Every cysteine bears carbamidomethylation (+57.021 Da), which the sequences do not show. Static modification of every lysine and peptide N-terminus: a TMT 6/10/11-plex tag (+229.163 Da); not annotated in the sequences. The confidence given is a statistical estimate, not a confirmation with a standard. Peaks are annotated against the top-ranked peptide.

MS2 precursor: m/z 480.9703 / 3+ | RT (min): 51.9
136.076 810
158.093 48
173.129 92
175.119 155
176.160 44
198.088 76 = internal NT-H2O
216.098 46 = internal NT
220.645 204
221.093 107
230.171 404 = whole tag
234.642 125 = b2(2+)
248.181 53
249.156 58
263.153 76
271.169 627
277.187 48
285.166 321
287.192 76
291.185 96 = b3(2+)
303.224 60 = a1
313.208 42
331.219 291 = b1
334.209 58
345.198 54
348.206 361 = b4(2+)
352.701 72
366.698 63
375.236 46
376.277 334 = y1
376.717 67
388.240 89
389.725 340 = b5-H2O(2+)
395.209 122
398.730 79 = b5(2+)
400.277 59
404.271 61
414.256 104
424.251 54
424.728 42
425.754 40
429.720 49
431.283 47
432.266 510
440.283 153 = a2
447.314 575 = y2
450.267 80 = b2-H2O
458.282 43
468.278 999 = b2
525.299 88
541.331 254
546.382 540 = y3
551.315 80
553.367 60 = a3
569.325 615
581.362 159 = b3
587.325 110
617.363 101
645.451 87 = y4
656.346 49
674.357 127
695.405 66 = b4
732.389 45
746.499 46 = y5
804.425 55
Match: THINTVVAK - high
Mods: only the fixed ones | Elemental formula: C59[13C]8H115N15[15N]2O17 | Monoisotopic mass: 1439.8866 Da | Precursor mass error: +1.7 ppm | Intensity explained: 46% | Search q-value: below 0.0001 | From protein: Reticulon-1 (Rtn1, Q8K0T0) | Location: 759-767

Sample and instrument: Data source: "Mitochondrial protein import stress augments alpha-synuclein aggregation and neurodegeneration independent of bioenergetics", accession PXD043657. The sample was prepared from Mus musculus. Sample details: material: spinal cord, Triton X-100 insoluble fraction; extract: 0.5% Triton X-100 insoluble fraction. For digestion, trypsin was used. Spectra from Orbitrap Fusion Lumos.